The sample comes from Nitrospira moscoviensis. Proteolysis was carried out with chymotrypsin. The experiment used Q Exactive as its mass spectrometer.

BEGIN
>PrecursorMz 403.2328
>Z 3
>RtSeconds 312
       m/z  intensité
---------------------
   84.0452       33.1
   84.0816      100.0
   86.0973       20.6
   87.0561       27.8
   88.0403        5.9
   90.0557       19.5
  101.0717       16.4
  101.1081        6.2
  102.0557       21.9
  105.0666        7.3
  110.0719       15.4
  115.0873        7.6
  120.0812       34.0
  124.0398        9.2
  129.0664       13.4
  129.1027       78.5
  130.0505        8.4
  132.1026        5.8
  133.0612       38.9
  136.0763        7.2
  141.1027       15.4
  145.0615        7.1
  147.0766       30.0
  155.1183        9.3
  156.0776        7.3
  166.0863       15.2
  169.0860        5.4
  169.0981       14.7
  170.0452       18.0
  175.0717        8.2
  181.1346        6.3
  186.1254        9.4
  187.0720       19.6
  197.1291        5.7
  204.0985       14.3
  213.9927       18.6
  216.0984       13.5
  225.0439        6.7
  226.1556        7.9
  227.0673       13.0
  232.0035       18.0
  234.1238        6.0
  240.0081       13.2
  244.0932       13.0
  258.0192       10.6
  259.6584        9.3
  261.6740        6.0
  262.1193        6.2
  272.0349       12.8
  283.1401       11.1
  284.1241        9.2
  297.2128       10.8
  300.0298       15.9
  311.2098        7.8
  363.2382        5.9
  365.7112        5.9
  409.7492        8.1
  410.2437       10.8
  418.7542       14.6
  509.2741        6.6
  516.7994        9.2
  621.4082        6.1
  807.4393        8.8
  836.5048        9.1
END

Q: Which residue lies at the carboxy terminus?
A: Alanine [A].

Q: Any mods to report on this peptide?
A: Nope.

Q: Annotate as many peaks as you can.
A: 84.0452: Q-NH3 immonium; 84.0816: K-NH3 immonium; 87.0561: N immonium; 90.0557: y1; 101.0717: Q immonium; 101.1081: a1; 129.1027: b2++; 187.0720: y2-NH3; 204.0985: y2; 261.6740: b5++; 283.1401: internal-PAN; 311.2098: b6++; 409.7492: b8-H2O++; 410.2437: b8-NH3++; 418.7542: b8++; 509.2741: internal-PPVSQ; 621.4082: b6; 836.5048: b8

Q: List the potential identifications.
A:
- KKAPPVSQPANA (prob. 0.99)

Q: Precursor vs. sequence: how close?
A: We calculate m/z 403.2313, so the error is +3.7 ppm.

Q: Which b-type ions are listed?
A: b2, b5, b6 and b8.

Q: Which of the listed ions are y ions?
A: y1 and y2.